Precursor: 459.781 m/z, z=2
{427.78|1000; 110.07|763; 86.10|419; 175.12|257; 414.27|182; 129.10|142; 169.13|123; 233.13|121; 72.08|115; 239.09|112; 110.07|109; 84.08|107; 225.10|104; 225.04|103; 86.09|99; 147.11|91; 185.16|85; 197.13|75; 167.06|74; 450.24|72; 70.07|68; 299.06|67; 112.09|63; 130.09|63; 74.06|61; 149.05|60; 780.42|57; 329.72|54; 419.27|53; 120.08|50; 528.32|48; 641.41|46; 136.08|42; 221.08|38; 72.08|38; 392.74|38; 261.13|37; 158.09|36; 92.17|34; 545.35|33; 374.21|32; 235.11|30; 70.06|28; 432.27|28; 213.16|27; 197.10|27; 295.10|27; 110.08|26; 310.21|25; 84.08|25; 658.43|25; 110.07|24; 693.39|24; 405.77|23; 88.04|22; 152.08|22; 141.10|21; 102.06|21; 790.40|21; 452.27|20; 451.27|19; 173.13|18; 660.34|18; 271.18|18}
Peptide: M[+15.9949]LILTRR
Conf.: 50%
Could also be: M[+15.9949]LIRNKK (prob. 45%)
More than one peptide fits the precursor and some of the fragments.
Measured neutral mass: 917.547 Da
Annotation for the leading candidate: 175.12: y1, 432.27: y3, 545.35: y4, 658.43: y5, 329.72: y5^2, 261.13: b2, 374.21: b3, 158.09: y1-NH3, 528.32: y4-NH3, 641.41: y5-NH3, 197.13: b2-CH4SO, 310.21: b3-CH4SO, 233.13: a2, 427.78: parent-CH4SO^2, 451.27: parent-NH3^2, 86.10: imm(L/I), 112.09: imm(R-NH3)

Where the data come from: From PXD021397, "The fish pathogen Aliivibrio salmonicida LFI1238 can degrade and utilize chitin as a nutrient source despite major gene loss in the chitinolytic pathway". Sample origin: Aliivibrio salmonicida LFI1238. Experimental condition: strain: LFI1238; medium: minimal medium with 1% beta-chitin as sole carbon source; time: mid-exponential phase. Proteins were proteolysed with trypsin. Peptides were fragmented with HCD and the spectra were recorded on Q Exactive.